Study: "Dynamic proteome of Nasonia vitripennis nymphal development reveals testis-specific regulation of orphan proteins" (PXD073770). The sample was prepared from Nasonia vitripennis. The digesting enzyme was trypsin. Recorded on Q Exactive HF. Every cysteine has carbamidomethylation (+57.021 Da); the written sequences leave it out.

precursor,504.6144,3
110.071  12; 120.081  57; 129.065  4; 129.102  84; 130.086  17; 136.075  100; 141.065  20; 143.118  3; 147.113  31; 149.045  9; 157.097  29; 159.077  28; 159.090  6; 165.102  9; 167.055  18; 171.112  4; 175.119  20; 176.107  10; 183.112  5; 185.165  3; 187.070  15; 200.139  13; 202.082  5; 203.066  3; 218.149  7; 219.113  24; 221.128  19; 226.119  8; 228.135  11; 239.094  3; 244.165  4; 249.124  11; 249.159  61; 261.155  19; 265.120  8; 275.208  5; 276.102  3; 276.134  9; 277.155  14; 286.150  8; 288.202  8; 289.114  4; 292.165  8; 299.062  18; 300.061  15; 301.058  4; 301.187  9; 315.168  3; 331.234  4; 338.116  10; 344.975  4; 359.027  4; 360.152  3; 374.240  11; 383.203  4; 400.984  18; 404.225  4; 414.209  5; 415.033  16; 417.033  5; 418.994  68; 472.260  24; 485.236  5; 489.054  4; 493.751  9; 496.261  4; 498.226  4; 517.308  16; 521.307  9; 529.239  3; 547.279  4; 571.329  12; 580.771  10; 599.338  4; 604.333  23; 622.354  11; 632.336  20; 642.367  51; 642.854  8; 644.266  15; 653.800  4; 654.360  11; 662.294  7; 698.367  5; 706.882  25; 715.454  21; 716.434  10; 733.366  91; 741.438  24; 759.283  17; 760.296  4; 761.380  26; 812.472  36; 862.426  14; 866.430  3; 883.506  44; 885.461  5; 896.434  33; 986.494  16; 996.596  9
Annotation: a2 (129.102), y1-NH3 (130.086), y1 (147.113), b2 (157.097), a3 (200.139), b3 (228.135), int SNS (289.114), y3 (301.187), b4 (315.168), int ASNS (360.152), b6-H2O (498.226), y5 (571.329), y12++ (599.338), y6 (642.367), y13++ (642.854), y15-NH3++ (698.367), y15++ (706.882), y7 (741.438), y8 (812.472), y9 (883.506), y10 (996.596)
Best hit: VGASNSLAAVANRPGK
Probability correct: 0.99
Precursor mass error: -0.1 ppm
Share of listed intensity explained: 27%
Bonds covered: 12 of 15
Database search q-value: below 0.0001
From protein: Uncharacterized protein (A0A7M7QP20)
Location: 201-216
Taxon: Nasonia vitripennis
Precursor neutral mass: 1510.821 Da
Order not fixed by the main ion series: N5-S6, N12-R13, P14-G15
Probably co-isolated: FTEDIQTR (2+, m/z 505.25): y1 (175.119), b2 (249.124), y3 (404.225), y4 (517.308), y5 (632.336), y6 (761.380), y7 (862.426)